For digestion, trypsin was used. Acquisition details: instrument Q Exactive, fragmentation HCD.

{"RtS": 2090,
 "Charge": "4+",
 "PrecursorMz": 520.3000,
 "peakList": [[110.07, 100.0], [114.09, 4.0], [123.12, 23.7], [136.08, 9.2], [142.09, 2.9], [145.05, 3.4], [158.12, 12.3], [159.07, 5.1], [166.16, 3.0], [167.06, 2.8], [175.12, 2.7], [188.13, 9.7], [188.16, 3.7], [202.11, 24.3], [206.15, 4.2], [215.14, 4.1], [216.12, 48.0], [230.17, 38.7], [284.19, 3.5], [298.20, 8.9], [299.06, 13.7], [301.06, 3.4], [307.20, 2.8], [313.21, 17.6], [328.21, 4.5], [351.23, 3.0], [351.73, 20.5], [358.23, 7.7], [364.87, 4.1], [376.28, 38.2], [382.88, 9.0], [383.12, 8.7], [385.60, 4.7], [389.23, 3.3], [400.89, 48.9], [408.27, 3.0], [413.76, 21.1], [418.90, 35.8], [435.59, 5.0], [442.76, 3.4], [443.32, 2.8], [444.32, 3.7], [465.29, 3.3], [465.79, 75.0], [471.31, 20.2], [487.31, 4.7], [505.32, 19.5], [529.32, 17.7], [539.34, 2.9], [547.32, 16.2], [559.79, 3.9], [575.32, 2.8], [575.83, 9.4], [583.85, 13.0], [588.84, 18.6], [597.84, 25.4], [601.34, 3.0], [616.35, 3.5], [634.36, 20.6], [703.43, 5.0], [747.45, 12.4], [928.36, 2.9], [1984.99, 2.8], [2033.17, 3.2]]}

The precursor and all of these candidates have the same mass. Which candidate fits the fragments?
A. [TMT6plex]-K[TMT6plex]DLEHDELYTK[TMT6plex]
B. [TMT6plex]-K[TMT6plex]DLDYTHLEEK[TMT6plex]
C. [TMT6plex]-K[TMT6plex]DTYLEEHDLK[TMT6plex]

The answer is B, [TMT6plex]-K[TMT6plex]DLDYTHLEEK[TMT6plex]. Matched b and y ion counts: 3 for A, 10 for B and 2 for C.

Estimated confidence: near certain, 99%
Interpreted peaks: imm. H at 110.07 | imm. Y at 136.08 | whole tag at 230.17 | b2^2 at 351.73 | y1 at 376.28 | b3^2 at 408.27 | y5^2 at 442.76 | b4^2 at 465.79 | y2-H2O at 487.31 | y2 at 505.32 | b5^2 at 547.32 | b6-H2O^2 at 588.84 | b6^2 at 597.84 | y3-H2O at 616.35 | y3 at 634.36 | y4 at 747.45